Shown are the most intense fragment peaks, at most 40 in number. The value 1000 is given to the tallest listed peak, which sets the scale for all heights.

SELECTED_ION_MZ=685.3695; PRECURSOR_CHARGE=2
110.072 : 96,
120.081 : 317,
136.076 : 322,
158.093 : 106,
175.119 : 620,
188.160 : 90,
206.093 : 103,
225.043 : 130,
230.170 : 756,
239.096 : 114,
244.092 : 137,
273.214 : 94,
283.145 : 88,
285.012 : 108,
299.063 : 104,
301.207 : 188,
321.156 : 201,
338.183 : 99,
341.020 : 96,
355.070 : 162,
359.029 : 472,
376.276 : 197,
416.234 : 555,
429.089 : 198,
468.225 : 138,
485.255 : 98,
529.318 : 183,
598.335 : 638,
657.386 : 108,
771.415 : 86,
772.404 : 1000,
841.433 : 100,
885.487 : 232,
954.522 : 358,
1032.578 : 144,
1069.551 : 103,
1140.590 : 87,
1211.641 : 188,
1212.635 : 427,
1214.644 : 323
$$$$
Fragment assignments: 772.404 is b5, 230.170 is intact tag, 598.335 is y4, 175.119 is y1, 416.234 is b2, 136.076 is immonium Y, 120.081 is immonium F, 885.487 is b6, 321.156 is y2-17, 301.207 is b1, 529.318 is b3, 468.225 is y3-17, 244.092 is int. QD, 657.386 is b4, 158.093 is y1-17, 338.183 is y2, 485.255 is y3, 273.214 is a1
Sequence: (+229.16)-ADIQDIFYR - high, 99%
Explained intensity: 61%
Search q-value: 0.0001
From protein: Small ribosomal subunit protein mS23 (Mrps23, D3ZIN7)
Location: 58-66
Precursor neutral mass: 1368.724 Da
Order taken from the database: none

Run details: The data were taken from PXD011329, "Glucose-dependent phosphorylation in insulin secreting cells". This sample is of Rattus norvegicus origin. Conditions of this sample: strain: INS-1E; material: cell lysate; medium: Krebs-Ringer bicarbonate HEPES buffer; multiplexed conditions: high glucose 16.7 mM and low glucose 2.5 mM at 5, 30 and 60 min. Digest: trypsin. Data acquired on LTQ Orbitrap Elite.